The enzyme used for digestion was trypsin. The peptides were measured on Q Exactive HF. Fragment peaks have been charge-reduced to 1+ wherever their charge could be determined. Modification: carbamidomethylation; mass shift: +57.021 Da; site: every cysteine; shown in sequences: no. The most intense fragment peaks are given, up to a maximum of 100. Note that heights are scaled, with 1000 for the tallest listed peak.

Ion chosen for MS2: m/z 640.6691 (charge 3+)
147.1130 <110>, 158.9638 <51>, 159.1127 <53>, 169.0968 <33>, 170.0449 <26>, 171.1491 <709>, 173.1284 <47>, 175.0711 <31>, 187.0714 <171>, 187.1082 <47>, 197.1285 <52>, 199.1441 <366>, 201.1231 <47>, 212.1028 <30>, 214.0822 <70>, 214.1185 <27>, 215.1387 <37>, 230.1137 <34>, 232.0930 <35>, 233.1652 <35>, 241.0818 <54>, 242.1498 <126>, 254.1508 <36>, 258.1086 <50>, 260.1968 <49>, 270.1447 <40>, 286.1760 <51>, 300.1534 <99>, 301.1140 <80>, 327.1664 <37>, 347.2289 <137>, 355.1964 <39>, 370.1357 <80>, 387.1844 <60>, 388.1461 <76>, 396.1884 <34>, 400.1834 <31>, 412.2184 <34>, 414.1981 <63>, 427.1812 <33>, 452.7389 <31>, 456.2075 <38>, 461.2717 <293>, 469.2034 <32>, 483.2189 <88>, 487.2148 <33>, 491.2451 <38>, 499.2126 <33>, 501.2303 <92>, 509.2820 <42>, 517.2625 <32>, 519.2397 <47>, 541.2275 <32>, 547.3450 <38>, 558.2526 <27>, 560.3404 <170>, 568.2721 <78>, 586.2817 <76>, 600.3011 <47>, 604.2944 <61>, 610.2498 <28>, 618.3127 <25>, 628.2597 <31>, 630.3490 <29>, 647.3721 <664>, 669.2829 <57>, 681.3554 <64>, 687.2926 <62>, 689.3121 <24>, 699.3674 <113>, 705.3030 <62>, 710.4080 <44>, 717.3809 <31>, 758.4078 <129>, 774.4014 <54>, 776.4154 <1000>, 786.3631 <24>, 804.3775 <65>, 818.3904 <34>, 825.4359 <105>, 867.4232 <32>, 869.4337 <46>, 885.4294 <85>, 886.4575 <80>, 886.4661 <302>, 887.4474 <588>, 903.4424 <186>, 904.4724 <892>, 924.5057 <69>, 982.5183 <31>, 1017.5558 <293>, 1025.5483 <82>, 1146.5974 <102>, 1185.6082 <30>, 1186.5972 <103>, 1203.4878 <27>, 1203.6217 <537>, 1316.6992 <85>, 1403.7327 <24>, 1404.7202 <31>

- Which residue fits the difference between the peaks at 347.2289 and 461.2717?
  gap=114.0428; residue=asparagine (N); residue mass=114.0429

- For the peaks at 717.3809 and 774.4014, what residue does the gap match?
  The separation is 57.0205, consistent with glycine (G) at residue mass 57.0215.

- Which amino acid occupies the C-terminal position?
  It is lysine (K).

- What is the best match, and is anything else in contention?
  {"VVSSGSSIGEIQESVNSLK": "very strong"}

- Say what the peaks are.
  147.11: y1
260.20: y2
347.23: y3
461.27: y4
560.34: y5
647.37: y6
776.42: y7
904.47: y8
452.74: y8++
1017.56: y9
509.28: y9++
1146.60: y10
1203.62: y11
1316.70: y12
1403.73: y13
199.14: b2
286.18: b3
517.26: b6
604.29: b7
717.38: b8
774.40: b9
903.44: b10
630.35: y6-NH3
758.41: y7-H2O
886.47: y8-H2O
887.45: y8-NH3
1185.61: y11-H2O
1186.60: y11-NH3
355.20: b4-H2O
412.22: b5-H2O
586.28: b7-H2O
699.37: b8-H2O
885.43: b10-H2O
171.15: a2
159.11: int(VS-CO)
169.10: int(VS-H2O)
173.13: int(SI-CO)
175.07: int(SS)
187.07: int(GE)
187.11: int(VS)
201.12: int(SI)
214.08: int(SSG-H2O)
214.12: int(VN)
230.11: int(QE-CO)
232.09: int(SSG)
242.15: int(IQ)
258.11: int(QE)
300.15: int(IGE)
387.18: int(SIGE)

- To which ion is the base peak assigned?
  The peak at m/z 776.4154 comes from y7, that is, the last 7 residues (ESVNSLK), charge 1+.